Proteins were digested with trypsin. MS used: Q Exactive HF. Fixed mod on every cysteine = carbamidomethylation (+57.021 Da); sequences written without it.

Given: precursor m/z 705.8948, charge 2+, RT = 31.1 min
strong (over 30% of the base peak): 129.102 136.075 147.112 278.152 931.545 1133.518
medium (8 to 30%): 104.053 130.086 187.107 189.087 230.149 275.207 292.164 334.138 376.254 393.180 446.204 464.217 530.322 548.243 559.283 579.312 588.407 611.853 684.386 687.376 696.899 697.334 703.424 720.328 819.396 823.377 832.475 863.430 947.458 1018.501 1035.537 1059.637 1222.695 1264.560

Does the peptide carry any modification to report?
Modifications to report: none.

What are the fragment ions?
147.112 = y1 | 275.207 = y2 | 376.254 = y3 | 588.407 = y5 | 703.424 = y6 | 832.475 = y7 | 931.545 = y8 | 1059.637 = y9 | 530.322 = y9++ | 1222.695 = y10 | 611.853 = y10++ | 189.087 = b2 | 579.312 = b5 | 823.377 = b7 | 1035.537 = b9 | 129.102 = y1-H2O | 130.086 = y1-NH3 | 334.138 = b3-H2O | 1018.501 = b9-NH3 | 230.149 = int(TK) | 292.164 = int(YK) | 136.075 = imm. Y

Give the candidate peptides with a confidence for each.
TSYKVEDLVTKK
ID confidence: almost certain, 99%
Another precursor seems to contribute: RFEDATVQADMK, charge 2, m/z 705.84; its peaks: 278.152 = y2 | 393.180 = y3 | 464.217 = y4 | 548.243 = b4 | 720.328 = b6 | 819.396 = b7 | 863.430 = y8 | 947.458 = b8 | 1133.518 = b10 | 1264.560 = b11